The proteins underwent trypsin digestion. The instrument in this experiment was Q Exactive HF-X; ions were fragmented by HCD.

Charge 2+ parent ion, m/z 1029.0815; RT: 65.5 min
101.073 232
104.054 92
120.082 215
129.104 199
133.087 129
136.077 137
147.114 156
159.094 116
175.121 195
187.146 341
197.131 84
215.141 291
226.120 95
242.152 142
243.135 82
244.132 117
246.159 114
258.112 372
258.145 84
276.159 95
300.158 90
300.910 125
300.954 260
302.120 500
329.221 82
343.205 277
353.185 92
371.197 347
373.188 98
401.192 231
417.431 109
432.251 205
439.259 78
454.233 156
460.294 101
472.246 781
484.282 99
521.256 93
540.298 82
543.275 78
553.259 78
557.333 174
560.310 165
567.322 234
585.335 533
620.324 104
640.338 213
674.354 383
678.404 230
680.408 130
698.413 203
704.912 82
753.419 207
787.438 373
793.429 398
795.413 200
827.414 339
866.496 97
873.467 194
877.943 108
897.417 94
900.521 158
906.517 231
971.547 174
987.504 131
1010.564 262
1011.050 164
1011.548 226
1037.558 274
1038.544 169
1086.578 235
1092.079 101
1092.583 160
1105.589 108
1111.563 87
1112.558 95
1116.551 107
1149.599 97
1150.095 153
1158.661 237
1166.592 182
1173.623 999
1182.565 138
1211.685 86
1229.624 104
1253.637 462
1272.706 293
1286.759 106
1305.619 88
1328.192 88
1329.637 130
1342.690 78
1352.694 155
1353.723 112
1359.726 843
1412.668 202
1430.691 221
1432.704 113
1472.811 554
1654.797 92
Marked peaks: 147.114 -> y1 +K, 276.159 -> y2 +E, 432.251 -> y4 +GV, 560.310 -> y5 +Q, 674.354 -> y6 +N, 787.438 -> y7 +L, 900.521 -> y8 +I, 1173.623 -> y11 +SDA, 1359.726 -> y13 +SV, 1472.811 -> y14 +I, 215.141 -> b2 +TL, 343.205 -> b3 +Q, 472.246 -> b4 +E, 585.335 -> b5 +I, 698.413 -> b6 +I, 971.547 -> b9 +SVS, 1086.578 -> b10 +D, 129.104 -> y1-H2O, 258.145 -> y2-H2O, 1342.690 -> y13-NH3, 197.131 -> b2-H2O, 454.233 -> b4-H2O, 567.322 -> b5-H2O, 680.408 -> b6-H2O, 187.146 -> a2, 557.333 -> a5, 300.158 -> internal-DAI, 353.185 -> internal-LQE-H2O, 371.197 -> internal-LQE, 484.282 -> internal-LQEI, 101.073 -> imm Q
Leading candidate: TLQEIISVSDAILNQGVEK
Confidence: highly likely
Modifications: none; Formula: C89H153N23O32; Calculated mass: 2056.1052 Da; Mass error: +21.0 ppm; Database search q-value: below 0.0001; From protein: Replication restart protein PriA (priA, A0A9Q3SYB9); Neutral mass: 2056.148 Da; Order taken from the database: T1-L2, S7-V8, G16-V17